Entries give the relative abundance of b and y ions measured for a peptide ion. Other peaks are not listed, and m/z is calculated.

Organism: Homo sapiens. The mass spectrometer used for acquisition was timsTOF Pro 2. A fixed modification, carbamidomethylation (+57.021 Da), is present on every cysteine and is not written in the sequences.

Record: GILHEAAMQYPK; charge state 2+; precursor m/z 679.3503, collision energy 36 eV
244.166	487	y2
284.197	89	b3
407.229	81	y3
421.256	609	b4
535.287	97	y4
550.298	487	b5
621.336	406	b6
666.328	512	y5
692.373	650	b7
737.365	479	y6
808.402	593	y7
823.413	219	b8
937.445	999	y8
951.472	81	b9
1074.504	81	y9
1114.535	284	b10
1187.588	187	y10

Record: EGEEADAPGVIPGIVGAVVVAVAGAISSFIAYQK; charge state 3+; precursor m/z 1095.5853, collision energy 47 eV
438.235	190	y3
445.157	689	b4
509.272	172	y4
516.194	190	b5
622.356	448	y5
631.221	465	b6
702.258	482	b7
769.424	190	y6
856.456	603	y7
943.488	930	y8
955.400	465	b10
1056.572	810	y9
1068.484	190	b11
1127.609	431	y10
1184.631	672	y11
1255.668	190	y12
1354.737	482	y13
1524.842	999	y15
1661.838	172	b18

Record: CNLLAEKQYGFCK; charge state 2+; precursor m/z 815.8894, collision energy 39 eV
275.081	581	b2
307.143	391	y2
388.165	999	b3
454.212	217	y3
501.249	756	b4
511.233	386	y4
572.286	312	b5
674.297	402	y5
701.329	338	b6
802.355	317	y6
829.424	153	b7
930.450	285	y7
957.482	58	b8
1059.493	190	y8
1120.546	58	b9
1130.530	317	y9
1177.567	148	b10
1243.614	111	y10
1324.635	58	b11
1356.698	259	y11
1484.666	127	b12

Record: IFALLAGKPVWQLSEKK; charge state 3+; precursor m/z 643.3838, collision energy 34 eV
261.160	939	b2
275.208	440	y2
332.197	583	b3
445.281	250	b4
456.289	500	b9++
491.282	345	y4
557.816	999	y9++
558.365	285	b5
604.366	297	y5
650.375	262	y11++
685.893	511	y12++
686.424	143	b7
732.425	630	y6
742.435	380	y13++
798.977	369	y14++
834.496	666	y15++
908.030	131	y16++
1017.573	701	y8
1114.625	701	y9
1299.742	333	y11
1324.778	119	b12
1370.779	119	y12

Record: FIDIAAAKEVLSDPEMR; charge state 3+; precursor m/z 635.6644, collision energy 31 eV
306.159	174	y2
376.187	395	b3
532.255	999	y4
631.345	128	b6
647.282	453	y5
673.343	534	y12++
708.861	430	y13++
734.314	139	y6
765.403	395	y14++
822.917	349	y15++
847.398	290	y7
1058.588	139	b10
1075.509	116	y9